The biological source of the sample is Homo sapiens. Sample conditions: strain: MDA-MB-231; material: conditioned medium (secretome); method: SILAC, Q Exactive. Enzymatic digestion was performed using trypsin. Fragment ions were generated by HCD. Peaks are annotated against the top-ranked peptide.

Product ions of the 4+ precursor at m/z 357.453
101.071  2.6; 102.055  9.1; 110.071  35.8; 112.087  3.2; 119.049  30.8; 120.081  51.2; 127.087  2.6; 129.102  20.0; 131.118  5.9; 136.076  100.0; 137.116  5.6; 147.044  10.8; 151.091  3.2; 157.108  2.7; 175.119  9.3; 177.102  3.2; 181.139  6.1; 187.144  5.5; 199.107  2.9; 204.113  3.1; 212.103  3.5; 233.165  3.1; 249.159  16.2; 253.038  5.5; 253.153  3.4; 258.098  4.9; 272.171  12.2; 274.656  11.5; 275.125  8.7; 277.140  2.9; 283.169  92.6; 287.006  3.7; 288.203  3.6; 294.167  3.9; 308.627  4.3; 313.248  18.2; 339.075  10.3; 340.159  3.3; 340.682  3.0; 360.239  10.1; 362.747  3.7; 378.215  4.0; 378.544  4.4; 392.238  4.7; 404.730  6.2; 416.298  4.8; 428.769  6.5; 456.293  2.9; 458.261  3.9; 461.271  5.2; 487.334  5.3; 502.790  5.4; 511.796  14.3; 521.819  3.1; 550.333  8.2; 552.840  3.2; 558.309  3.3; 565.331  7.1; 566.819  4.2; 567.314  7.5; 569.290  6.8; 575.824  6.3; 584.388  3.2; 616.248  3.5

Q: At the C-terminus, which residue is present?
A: It is arginine (R).

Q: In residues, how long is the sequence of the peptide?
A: The peptide has 11 residues.

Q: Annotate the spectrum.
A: 136.076 is Imm-Y, 283.169 is y4 2+, 110.071 is Imm-H, 249.159 is a2, 511.796 is y8 2+, 272.171 is y2, 274.656 is y4-NH3 2+, 175.119 is y1, 567.314 is y9-NH3 2+, 565.331 is y4, 575.824 is y9 2+, 404.730 is y6 2+, 502.790 is y8-H2O 2+, 461.271 is y7 2+, 566.819 is y9-H2O 2+, 458.261 is int. TLKD, 294.167 is int. HR, 112.087 is Imm-R-NH3, 340.682 is y5 2+, 157.108 is y1-H2O, 101.071 is Imm-Q

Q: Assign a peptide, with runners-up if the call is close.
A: YIQTLKDHRPR (prob. 0.99)

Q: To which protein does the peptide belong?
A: Chitinase domain-containing protein 1 (CHID1, Q9BWS9), residues 321 to 331.

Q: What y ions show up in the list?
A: y1, y2, y4, y5, y6, y7, y8 and y9.